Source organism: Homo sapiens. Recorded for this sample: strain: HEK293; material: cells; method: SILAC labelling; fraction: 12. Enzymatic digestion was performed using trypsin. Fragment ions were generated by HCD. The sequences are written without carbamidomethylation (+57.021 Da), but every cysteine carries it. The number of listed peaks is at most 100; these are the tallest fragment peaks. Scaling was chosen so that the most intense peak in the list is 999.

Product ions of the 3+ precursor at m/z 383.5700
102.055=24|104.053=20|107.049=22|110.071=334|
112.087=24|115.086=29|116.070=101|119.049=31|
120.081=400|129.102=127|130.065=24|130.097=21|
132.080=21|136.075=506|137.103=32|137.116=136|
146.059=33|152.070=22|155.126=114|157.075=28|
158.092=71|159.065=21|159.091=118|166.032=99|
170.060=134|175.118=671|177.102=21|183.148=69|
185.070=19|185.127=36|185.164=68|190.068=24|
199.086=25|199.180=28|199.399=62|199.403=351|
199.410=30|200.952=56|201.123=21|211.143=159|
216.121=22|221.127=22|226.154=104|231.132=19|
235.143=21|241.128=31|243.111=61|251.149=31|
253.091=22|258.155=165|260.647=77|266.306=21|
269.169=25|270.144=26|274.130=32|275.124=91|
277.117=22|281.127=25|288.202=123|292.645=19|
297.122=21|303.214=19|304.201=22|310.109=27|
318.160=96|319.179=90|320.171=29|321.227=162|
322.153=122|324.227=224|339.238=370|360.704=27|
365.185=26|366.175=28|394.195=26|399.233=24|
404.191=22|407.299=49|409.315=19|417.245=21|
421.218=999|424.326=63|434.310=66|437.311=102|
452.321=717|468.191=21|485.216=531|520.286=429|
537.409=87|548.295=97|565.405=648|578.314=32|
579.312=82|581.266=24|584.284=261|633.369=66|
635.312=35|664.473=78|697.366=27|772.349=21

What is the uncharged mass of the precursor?
Neutral mass = 3 × (m/z − 1.00728) = 1147.688 Da.

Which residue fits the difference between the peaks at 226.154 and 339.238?
The gap is 113.084, which matches leucine or isoleucine (L/I), residue mass 113.084.

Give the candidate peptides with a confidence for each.
KPLILVYM[Oxidation]R
Reliability: highly likely, 90%

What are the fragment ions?
imm M 104.053, imm R-NH3 112.087, imm Y 136.075, y1-NH3 158.092, y1 175.118, internal PL-CO 183.148, internal PL 211.143, b2 226.154, y3++ 243.111, y2-CH4SO 258.155, y4-CH4SO++ 260.647, y4++ 292.645, b3-H2O 321.227, y2 322.153, b6-NH3++ 324.227, b3 339.238, y3-CH4SO 421.218, a4 424.326, b4-H2O 434.310, internal PLIL 437.311, b4 452.321, y3-NH3 468.191, y3 485.216, y4-CH4SO 520.286, a5 537.409, b5 565.405, y4 584.284, y5-CH4SO 633.369, b6 664.473, y5 697.366

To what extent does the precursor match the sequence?
Referenced to the computed m/z of 383.5669, the error is +8.2 ppm.

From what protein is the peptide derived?
Deubiquitinase OTUD6B (OTUD6B, Q8N6M0), residues 261 to 269.

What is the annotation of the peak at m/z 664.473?
Ion: b6. m/z: 664.473. Corresponds to the first 6 residues (KPLILV), charge 1+.

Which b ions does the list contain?
b2, b3, b4, b5 and b6.